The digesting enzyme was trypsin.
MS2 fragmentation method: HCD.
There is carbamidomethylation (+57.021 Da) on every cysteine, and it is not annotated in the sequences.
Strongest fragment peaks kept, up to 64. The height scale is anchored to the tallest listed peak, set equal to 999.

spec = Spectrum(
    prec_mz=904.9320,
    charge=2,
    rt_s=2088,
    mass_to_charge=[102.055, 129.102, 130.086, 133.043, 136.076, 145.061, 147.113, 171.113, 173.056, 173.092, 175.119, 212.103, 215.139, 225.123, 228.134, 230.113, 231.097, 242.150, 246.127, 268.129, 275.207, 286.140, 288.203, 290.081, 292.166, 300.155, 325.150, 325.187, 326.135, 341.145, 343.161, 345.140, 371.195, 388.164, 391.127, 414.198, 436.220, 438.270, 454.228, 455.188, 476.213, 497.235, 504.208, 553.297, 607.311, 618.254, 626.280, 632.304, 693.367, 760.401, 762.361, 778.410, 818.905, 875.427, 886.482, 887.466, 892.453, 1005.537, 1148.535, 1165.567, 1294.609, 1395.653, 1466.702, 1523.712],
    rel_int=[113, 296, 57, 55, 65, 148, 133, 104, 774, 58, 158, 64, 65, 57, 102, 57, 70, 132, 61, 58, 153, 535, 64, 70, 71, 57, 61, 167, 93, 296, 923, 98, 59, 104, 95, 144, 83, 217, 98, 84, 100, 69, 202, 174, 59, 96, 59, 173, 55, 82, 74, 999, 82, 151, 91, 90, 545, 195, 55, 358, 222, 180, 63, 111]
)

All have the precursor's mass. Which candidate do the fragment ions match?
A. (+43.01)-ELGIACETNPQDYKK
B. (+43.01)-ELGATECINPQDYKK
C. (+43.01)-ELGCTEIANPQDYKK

Select B ((+43.01)-ELGATECINPQDYKK). A count of matched b and y ions gives 13 for A, 18 for B and 13 for C.

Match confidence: high, 99%
Assigned peaks: 102.055 [imm(E)], 129.102 [y1-18], 130.086 [y1-17], 133.043 [imm(C(cam))], 136.076 [imm(Y)], 145.061 [a1], 147.113 [y1], 171.113 [int(LG)], 173.056 [b1], 173.092 [int(AT)], 212.103 [int(NP)], 228.134 [int(IN)], 230.113 [int(GAT)], 231.097 [int(TE)], 242.150 [int(LGA)], 268.129 [b2-18], 275.207 [y2], 286.140 [b2], 290.081 [int(EC)], 292.166 [int(YK)], 325.150 [b3-18], 325.187 [int(INP)], 341.145 [int(PQD)], 343.161 [b3], 388.164 [int(CIN)], 391.127 [int(TEC)], 414.198 [b4], 438.270 [y3], 455.188 [int(NPQD)], 497.235 [b5-18], 504.208 [int(TECI)], 553.297 [y4], 626.280 [b6-18], 632.304 [int(PQDYK)], 760.401 [y6-18], 762.361 [y13^2], 778.410 [y6], 818.905 [y14^2], 875.427 [y7-17], 892.453 [y7], 1005.537 [y8], 1148.535 [y9-17], 1165.567 [y9], 1294.609 [y10], 1395.653 [y11], 1466.702 [y12], 1523.712 [y13]